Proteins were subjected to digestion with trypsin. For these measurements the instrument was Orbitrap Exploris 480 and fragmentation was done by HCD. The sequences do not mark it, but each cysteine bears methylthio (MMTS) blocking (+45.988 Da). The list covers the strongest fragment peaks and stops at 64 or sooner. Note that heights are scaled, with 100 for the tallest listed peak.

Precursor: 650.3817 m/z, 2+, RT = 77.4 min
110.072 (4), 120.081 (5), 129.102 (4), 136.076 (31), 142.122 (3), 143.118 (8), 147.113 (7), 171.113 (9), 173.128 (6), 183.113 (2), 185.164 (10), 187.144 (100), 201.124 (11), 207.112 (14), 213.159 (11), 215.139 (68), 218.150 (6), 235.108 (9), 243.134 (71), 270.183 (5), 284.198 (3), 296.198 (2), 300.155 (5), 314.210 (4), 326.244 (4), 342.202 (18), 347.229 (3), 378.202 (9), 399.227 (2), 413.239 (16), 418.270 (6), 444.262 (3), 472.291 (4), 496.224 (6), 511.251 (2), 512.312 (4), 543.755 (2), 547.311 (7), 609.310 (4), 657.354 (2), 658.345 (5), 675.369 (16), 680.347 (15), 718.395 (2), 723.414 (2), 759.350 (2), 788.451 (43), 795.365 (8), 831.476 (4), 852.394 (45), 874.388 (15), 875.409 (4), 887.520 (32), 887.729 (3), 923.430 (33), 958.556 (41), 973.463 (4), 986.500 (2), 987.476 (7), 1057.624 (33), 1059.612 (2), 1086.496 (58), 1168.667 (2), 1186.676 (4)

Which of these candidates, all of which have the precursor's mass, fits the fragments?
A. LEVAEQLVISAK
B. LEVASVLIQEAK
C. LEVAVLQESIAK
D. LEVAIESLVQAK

C: LEVAVLQESIAK.

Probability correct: 99%
Ions assigned: [(129.102, "y1-H2O+"), (143.118, "VA-CO internal"), (147.113, "y1+"), (171.113, "VA internal"), (185.164, "VL-CO internal"), (201.124, "y2-NH3+"), (213.159, "VL internal"), (215.139, "a2+"), (218.150, "y2+"), (243.134, "b2+"), (270.183, "VAV internal"), (284.198, "AVL internal"), (300.155, "EVA internal"), (314.210, "a3+"), (342.202, "b3+"), (399.227, "EVAV internal"), (413.239, "b4+"), (418.270, "y4+"), (444.262, "y8++"), (512.312, "b5+"), (547.311, "y5+"), (657.354, "y6-H2O+"), (658.345, "y6-NH3+"), (675.369, "y6+"), (788.451, "y7+"), (887.520, "y8+"), (958.556, "y9+"), (1057.624, "y10+"), (1168.667, "y11-H2O+"), (1186.676, "y11+")]